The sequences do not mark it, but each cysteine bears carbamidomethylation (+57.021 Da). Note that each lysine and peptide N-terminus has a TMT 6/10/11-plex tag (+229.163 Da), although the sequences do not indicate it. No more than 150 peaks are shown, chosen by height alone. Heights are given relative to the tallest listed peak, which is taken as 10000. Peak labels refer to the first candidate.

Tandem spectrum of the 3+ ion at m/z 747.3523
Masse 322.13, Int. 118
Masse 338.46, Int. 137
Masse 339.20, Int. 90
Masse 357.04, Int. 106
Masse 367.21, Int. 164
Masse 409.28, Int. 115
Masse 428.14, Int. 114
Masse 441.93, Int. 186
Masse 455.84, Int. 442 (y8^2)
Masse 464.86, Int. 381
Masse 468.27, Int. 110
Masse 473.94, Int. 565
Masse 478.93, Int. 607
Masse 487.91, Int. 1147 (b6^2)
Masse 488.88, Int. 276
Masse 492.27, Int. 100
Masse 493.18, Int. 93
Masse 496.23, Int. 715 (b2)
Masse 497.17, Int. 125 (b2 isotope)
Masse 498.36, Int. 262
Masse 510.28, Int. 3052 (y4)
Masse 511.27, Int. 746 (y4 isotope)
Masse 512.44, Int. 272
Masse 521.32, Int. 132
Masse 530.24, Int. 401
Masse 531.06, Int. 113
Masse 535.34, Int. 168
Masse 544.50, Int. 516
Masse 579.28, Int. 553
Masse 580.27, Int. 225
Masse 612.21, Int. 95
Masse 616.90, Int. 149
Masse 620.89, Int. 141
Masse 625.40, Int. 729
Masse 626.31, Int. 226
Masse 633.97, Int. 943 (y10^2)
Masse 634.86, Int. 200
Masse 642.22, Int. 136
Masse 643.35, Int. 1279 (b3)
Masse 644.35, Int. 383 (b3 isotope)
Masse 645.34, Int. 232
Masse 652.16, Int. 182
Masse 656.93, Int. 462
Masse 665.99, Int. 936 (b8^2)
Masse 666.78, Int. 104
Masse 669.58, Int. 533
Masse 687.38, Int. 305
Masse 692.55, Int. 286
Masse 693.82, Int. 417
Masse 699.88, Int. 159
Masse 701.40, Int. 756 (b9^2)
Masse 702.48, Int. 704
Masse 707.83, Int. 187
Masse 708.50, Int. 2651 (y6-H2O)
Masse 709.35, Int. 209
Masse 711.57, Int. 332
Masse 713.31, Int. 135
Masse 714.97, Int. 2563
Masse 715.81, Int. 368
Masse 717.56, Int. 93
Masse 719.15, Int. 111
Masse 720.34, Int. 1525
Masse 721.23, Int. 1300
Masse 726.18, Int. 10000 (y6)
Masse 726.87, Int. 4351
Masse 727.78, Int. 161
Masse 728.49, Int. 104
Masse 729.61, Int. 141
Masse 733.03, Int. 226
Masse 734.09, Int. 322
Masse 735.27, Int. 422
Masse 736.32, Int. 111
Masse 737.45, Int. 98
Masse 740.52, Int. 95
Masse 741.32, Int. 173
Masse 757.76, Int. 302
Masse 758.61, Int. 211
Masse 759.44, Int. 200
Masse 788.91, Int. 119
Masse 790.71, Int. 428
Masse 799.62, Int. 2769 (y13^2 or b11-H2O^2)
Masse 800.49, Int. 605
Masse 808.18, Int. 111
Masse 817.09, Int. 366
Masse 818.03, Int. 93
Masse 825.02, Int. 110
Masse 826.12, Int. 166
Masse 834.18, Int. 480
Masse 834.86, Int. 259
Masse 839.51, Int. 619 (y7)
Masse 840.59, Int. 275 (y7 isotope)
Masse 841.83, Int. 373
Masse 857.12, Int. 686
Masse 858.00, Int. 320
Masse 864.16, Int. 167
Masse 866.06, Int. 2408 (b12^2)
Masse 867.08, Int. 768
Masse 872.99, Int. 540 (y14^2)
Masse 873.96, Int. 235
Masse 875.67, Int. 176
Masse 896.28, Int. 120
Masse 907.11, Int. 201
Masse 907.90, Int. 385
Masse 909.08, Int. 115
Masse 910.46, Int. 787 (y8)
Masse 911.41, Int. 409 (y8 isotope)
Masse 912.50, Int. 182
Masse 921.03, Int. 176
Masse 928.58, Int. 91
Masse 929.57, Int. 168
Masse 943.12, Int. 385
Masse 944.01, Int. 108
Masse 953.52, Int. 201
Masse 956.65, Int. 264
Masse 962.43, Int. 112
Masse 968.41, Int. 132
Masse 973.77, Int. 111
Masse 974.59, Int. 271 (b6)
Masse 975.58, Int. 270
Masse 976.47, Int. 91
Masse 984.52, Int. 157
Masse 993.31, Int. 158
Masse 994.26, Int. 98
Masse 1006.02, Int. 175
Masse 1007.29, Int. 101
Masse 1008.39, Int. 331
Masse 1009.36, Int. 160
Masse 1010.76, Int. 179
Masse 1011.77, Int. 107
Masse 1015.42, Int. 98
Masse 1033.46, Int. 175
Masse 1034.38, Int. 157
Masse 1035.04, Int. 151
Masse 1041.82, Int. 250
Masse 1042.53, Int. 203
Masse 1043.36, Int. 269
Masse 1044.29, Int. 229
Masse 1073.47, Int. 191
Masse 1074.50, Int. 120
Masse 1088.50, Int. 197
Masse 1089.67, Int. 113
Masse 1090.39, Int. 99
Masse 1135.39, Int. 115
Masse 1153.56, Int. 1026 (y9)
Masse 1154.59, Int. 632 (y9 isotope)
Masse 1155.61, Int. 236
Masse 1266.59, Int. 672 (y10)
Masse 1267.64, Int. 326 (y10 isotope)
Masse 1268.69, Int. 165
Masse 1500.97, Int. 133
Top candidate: HEM[+15.9949]PPHIY[+79.9663]AITDTAYR
Estimated confidence: 99%
Molecular formula: C94[13C]4H148N24[15N]O31PS
Calculated mass: 2239.0336 Da
Mass error: +0.7 ppm
Share of listed intensity explained: 47%
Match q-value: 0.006
Source protein: Myosin-9 (MYH9, P35579)
Position in protein: 144-159
Order not fixed by the main ion series: H1-E2, P4-H6, T11-D12, T13-R16

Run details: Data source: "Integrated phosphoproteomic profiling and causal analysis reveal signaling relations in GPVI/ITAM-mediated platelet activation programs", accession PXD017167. The sample under study is from Homo sapiens. Sample details: material: washed platelets; clinical group: healthy; extract: phosphotyrosine immunoaffinity enriched peptides. Protease for the digest: trypsin. Instrument: Orbitrap Fusion ETD, CID. Fragments were measured at unit resolution, so match them within 0.5 m/z.